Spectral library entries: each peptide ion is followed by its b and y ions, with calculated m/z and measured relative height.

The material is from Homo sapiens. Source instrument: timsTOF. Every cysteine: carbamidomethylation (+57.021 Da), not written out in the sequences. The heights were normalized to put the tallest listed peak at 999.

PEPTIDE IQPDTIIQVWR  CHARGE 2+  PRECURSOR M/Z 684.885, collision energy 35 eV
- 1127.621;999 = y9
- 701.409;619 = y5
- 814.493;406 = y6
- 361.198;394 = y2
- 781.445;334 = b7
- 915.541;271 = y7
- 555.277;268 = b5
- 668.361;239 = b6
- 460.267;193 = y3
- 588.325;193 = y4
- 1030.568;176 = y8
- 1255.679;158 = y10
- 242.150;132 = b2

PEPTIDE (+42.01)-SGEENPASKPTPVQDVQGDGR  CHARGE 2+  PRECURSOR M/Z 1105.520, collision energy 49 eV
- 232.140;999 = y2
- 347.167;529 = y3
- 746.343;517 = y7
- 727.289;464 = b7
- 1070.522;441 = y10
- 316.114;382 = b3
- 1268.623;347 = y12
- 874.401;341 = y8
- 656.252;317 = b6
- 404.189;288 = y4
- 942.416;288 = b9
- 559.199;223 = b5
- 631.316;141 = y6
- 814.321;135 = b8
- 1140.517;118 = b11

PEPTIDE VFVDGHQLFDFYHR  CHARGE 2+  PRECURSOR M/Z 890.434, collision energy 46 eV
- 884.405;999 = y6
- 1158.558;838 = b10
- 737.337;666 = y5
- 997.489;591 = y7
- 622.310;559 = y4

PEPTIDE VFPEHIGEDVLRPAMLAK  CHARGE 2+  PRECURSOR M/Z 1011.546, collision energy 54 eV
- 533.312;999 = y5
- 1113.645;880 = y10
- 331.234;851 = y3
- 610.298;821 = b5
- 786.465;781 = y7
- 998.618;772 = y9
- 630.364;603 = y6
- 1242.688;495 = y11
- 1299.709;485 = y12
- 723.382;237 = b6
- 473.239;109 = b4
- 1392.727;89 = b12

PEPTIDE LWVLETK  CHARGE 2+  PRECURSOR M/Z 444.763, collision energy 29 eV
- 490.287;999 = y4
- 589.356;980 = y5
- 248.160;441 = y2
- 300.171;413 = b2
- 377.203;399 = y3
- 399.239;385 = b3
- 775.435;300 = y6

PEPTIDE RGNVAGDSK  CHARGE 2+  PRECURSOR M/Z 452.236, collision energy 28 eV
- 670.327;999 = b7
- 349.172;439 = y3
- 234.145;389 = y2
- 477.230;320 = y5
- 555.300;301 = b6
- 406.193;263 = y4
- 498.278;252 = b5
- 757.359;187 = b8
- 427.241;179 = b4
- 747.363;84 = y8

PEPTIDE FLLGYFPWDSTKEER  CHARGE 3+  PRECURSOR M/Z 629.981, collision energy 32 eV
- 729.338;999 = y11 2+
- 374.244;888 = b3
- 647.807;740 = y10 2+
- 1050.485;712 = y8
- 525.746;657 = y8 2+
- 814.391;620 = y13 2+
- 757.849;518 = y12 2+
- 1147.538;490 = y9
- 574.273;453 = y9 2+
- 749.379;185 = y6
- 864.406;83 = y7